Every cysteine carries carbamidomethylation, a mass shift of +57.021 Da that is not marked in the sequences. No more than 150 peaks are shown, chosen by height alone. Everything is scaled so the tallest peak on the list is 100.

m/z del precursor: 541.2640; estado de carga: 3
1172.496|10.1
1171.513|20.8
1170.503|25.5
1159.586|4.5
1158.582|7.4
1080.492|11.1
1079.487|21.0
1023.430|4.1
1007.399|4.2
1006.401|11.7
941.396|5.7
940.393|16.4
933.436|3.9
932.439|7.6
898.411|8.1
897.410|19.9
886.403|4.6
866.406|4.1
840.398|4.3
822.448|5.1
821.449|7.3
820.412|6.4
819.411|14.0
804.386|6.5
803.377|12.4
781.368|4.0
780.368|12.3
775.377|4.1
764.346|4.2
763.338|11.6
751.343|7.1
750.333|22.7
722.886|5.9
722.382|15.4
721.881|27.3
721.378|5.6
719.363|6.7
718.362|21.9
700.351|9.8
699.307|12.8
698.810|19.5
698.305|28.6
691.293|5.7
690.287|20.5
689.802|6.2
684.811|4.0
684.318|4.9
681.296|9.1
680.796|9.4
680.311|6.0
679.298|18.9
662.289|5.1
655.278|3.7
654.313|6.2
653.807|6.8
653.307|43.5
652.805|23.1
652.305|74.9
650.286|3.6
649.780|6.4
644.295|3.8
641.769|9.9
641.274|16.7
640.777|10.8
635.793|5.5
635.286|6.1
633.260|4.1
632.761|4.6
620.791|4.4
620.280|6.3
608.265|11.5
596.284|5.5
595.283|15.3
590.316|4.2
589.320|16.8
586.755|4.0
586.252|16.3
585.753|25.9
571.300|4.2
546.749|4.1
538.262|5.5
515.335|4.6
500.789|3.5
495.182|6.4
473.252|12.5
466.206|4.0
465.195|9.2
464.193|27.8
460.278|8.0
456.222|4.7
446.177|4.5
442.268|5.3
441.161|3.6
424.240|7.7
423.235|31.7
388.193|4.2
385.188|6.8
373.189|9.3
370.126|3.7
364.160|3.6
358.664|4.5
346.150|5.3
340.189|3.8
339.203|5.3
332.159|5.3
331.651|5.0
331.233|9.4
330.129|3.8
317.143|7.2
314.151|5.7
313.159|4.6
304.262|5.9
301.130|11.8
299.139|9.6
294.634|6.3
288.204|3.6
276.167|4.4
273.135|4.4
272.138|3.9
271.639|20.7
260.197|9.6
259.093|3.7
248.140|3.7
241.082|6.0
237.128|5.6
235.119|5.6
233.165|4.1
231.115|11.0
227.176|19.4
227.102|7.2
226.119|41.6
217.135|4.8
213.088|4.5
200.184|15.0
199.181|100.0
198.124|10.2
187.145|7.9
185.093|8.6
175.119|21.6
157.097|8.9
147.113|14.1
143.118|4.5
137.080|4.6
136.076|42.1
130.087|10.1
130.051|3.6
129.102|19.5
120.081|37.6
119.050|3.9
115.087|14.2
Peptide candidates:
1. YYHPELTEEEALK: very strong, 99%
Mods: none
Formula: C74H108N16O25
Calculated monoisotopic mass: 1620.7672 Da
Precursor error: +1.9 ppm
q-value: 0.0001
Taxon: Toxoplasma gondii
Precursor neutral mass: 1620.770 Da
Fragment annotation:
y1-H2O	129.102
y1-NH3	130.087
immonium Y	136.076
immonium Y M+1	137.080
y1	147.113
y2	260.197
a2	299.139
y3	331.233
y4-H2O	442.268
b3-H2O	446.177
y4	460.278
b3	464.193
b3 M+1	465.195
y5	589.320
a5	662.289
b5	690.287
b5 M+1	691.293
y6-H2O	700.351
y6	718.362
y6 M+1	719.363
a6	775.377
b6	803.377
b6 M+1	804.386
y7	819.411
y7 M+1	820.412
b7-H2O	886.403
y10	1158.582
y10 M+1	1159.586

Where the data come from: The sample derives from Toxoplasma gondii GT1. Experimental condition: material: tachyzoites. Protease used: trypsin. Acquired on Q Exactive.